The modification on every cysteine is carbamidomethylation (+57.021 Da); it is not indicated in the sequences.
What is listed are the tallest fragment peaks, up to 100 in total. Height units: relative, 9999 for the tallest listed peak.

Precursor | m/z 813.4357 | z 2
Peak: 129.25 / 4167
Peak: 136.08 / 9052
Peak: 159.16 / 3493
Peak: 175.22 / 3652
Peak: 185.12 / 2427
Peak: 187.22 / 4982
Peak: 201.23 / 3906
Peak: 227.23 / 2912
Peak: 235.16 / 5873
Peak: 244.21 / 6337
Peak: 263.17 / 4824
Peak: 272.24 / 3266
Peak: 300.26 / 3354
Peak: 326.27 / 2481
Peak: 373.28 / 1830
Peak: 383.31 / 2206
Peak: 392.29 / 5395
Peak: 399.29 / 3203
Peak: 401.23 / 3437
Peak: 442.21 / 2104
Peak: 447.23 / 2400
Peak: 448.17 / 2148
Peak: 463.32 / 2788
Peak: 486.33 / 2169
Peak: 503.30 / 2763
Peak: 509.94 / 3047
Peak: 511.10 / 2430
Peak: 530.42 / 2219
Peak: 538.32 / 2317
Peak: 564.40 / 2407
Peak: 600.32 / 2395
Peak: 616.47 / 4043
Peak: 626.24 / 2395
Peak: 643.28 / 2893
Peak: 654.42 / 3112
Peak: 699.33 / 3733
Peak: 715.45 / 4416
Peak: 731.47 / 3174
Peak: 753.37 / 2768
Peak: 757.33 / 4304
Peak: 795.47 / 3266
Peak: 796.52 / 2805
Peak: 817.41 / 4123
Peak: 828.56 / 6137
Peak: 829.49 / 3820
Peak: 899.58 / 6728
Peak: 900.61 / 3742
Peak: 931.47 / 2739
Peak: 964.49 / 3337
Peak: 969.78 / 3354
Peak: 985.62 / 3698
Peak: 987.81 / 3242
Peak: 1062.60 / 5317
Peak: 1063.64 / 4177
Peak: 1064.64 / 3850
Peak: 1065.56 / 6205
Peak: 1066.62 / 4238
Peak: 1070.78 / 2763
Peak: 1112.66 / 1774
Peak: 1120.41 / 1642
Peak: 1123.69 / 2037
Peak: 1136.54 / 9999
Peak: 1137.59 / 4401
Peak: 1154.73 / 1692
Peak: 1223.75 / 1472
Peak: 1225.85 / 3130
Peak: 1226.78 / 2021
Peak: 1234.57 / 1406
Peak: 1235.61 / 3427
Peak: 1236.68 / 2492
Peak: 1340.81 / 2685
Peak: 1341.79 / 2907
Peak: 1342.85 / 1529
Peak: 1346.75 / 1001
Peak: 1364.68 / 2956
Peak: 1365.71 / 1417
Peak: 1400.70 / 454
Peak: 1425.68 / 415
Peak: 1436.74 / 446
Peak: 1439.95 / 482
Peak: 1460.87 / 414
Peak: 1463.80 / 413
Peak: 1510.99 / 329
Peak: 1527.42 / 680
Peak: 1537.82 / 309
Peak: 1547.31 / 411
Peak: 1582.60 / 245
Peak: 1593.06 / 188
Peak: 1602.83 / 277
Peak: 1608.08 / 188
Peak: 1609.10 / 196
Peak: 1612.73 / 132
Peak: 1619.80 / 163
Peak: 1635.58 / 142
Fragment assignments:
m/z 244.21: y2 +PK
m/z 503.30: y4 +CV
m/z 616.47: y5 +I
m/z 715.45: y6 +V
m/z 828.56: y7 +I
m/z 899.58: y8 +A
m/z 1062.60: y9 +Y
m/z 1225.85: y10 +Y
m/z 1340.81: y11 +D
m/z 1439.95: y12 +V
m/z 187.22: b2 +VS
m/z 401.23: b4 +VD
m/z 564.40: b5 +Y
m/z 1123.69: b10
m/z 227.23: y2-NH3
m/z 326.27: y3-NH3
m/z 486.33: y4-NH3
m/z 383.31: b4-H2O
m/z 1364.68: b12-H2O
m/z 159.16: a2
m/z 373.28: a4
m/z 699.33: a6
m/z 136.08: imm(Y)
m/z 829.49: y7+i
m/z 900.61: y8+i
m/z 1063.64: y9+i
m/z 1226.78: y10+i
m/z 1365.71: b12-H2O+i
First choice: VSVDYYAIVICVPK, probability 99%
Modified residues: only the fixed ones
Calculated monoisotopic mass: 1624.8535 Da
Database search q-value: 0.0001
Stretches of unproven order: V1-S2, C11-V12, P13-K14

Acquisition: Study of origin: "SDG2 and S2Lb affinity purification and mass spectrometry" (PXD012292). Source organism: Arabidopsis thaliana. The sample: material: seedlings; time: 10 days old. Cleavage enzyme: trypsin. The mass spectrometer used for acquisition was Orbitrap Fusion. Fragment masses are of low resolution, good to about 0.5 m/z.